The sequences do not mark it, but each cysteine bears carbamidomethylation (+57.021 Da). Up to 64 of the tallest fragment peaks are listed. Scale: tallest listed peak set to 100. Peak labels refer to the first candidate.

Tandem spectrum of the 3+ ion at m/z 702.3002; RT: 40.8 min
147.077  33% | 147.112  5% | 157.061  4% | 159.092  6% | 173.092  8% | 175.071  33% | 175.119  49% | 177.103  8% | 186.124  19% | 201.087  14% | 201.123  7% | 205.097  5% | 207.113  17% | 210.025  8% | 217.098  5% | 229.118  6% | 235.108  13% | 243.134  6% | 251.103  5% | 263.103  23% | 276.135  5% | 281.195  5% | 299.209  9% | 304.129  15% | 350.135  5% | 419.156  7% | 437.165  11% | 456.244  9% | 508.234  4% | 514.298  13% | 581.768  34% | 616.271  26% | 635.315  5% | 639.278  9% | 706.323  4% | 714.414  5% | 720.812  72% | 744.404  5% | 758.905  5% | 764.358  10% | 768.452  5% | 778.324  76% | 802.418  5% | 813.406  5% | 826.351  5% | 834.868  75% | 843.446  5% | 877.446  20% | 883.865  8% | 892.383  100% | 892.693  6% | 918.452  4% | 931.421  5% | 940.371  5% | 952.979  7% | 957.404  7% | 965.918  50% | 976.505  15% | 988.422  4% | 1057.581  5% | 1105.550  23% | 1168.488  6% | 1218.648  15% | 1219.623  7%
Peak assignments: 175.119 = y(1)+ +R, 616.271 = y(4)+ +YYD, 508.234 = y(7)++ +QRD, 581.768 = y(8)++ +F, 639.278 = y(9)++ +D, 720.812 = y(10)++ +Y, 778.324 = y(11)++ +D, 834.868 = y(12)++ +L, 892.383 = y(13)++ +D, 965.918 = y(14)++ +F, 175.071 = b(2)+ +SS, 437.165 = b(4)+ +FD, 826.351 = y(12)-NH3++, 883.865 = y(13)-NH3++, 957.404 = y(14)-NH3++, 157.061 = b(2)-H2O+, 304.129 = b(3)-H2O+, 419.156 = b(4)-H2O+, 147.077 = a(2)+, 201.123 = int(DL-CO), 207.113 = int(SF-CO), 217.098 = int(SF-H2O), 229.118 = int(DL), 235.108 = int(SF), 263.103 = int(FD), 276.135 = int(FQ), 350.135 = int(SFD)
Peptide candidates:
  SSFDLDYDFQRDYYDR - 99%
Modified residues: none
From protein: Heterogeneous nuclear ribonucleoproteins C1/C2 (HNRNPC, P07910)
Taxon: Homo sapiens
Cleavage: one end was not made by the enzyme

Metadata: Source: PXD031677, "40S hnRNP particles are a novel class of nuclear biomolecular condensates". Species of origin: Homo sapiens. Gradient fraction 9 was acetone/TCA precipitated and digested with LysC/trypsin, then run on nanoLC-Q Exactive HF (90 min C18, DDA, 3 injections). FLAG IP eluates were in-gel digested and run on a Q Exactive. The enzyme used for digestion was trypsin.